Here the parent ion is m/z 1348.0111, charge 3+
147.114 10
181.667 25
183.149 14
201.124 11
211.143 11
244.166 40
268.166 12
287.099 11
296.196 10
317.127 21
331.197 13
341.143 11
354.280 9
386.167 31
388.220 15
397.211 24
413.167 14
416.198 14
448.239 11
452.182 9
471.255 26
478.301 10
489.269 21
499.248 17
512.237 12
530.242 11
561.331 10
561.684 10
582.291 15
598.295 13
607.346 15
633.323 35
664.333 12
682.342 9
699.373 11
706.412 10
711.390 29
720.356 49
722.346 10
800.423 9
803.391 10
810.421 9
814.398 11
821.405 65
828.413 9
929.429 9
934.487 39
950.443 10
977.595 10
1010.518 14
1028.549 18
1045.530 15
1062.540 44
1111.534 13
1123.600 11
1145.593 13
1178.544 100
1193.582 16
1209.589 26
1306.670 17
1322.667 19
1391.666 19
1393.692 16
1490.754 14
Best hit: GMQVLTVADLLASDPIGPIEVGEDDLALM[+15.9949]QLTSGSTGSPK
How sure: probable
Mods: oxidation on M29
Precursor error: -1.5 ppm
Explained intensity: 53%
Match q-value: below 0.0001
Protein: Putative ligase Rv1013 (pks16, O05598)
Taxon: Mycobacterium tuberculosis
Observed mass: 4041.011 Da
Fragment matches: 821.405 y9 | 720.356 y8 | 1062.540 y11 | 244.166 y2 | 934.487 y10 | 633.323 y7 | 711.390 b7-H2O | 471.255 y5-H2O | 1209.589 y12 | 397.211 int(GPIE) | 489.269 y5 | 317.127 b3 | 1322.667 y13 | 1028.549 b10 | 1393.692 y14 | 388.220 y4 | 607.346 int(PIGPIE) | 1045.530 y11-NH3 | 416.198 b4 | 183.149 int(PI-CO) | 331.197 y3 | 268.166 int(PIG) | 201.124 int(TV) | 211.143 int(PI) | 803.391 y9-H2O | 478.301 int(PIGPI) | 147.114 y1

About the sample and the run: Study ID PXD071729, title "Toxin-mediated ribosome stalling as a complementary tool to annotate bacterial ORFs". Organism(s): Mycobacterium tuberculosis H37Rv. Digested with trypsin. The mass spectrometer was Orbitrap Eclipse.